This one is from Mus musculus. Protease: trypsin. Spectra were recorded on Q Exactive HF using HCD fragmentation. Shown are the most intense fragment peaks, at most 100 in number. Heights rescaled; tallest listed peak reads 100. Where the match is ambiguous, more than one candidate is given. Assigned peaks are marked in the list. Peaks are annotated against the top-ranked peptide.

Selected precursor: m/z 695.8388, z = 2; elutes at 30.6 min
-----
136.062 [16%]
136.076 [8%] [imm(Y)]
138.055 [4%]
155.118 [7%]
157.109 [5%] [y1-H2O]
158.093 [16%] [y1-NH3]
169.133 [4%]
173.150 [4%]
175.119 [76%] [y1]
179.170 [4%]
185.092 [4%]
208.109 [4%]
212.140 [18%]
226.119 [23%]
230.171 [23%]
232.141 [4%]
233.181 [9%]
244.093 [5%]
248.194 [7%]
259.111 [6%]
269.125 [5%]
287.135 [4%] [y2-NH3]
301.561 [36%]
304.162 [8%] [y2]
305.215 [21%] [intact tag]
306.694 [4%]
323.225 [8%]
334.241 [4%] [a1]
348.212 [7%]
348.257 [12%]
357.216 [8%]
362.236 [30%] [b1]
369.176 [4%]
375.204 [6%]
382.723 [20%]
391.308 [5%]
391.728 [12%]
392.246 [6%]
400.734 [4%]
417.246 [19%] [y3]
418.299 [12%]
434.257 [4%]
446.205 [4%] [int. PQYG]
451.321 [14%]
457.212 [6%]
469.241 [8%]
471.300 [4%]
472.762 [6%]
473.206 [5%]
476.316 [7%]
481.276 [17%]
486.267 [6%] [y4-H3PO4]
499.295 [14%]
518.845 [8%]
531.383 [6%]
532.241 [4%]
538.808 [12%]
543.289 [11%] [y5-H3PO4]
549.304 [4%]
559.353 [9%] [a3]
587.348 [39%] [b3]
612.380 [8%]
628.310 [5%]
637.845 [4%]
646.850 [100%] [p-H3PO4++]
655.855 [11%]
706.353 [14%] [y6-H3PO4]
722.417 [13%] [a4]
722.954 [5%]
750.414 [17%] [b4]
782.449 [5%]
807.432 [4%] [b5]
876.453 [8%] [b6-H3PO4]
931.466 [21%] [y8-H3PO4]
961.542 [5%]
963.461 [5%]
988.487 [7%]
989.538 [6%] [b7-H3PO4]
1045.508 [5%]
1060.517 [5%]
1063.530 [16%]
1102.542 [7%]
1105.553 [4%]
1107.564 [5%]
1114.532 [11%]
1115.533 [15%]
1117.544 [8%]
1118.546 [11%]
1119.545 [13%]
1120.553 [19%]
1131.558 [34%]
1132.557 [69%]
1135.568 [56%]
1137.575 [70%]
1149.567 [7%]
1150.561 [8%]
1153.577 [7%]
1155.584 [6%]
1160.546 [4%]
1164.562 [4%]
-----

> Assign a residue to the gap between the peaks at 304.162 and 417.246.
They sit 113.084 apart, and that matches leucine or isoleucine (L/I) (residue mass 113.084).

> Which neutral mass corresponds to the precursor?
A neutral mass of 1389.663 Da follows from (m/z − 1.00728) × 2.

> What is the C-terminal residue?
R = arginine.

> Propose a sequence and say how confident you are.
(tmtpro)-GPQYGS(ph)LER [0.99]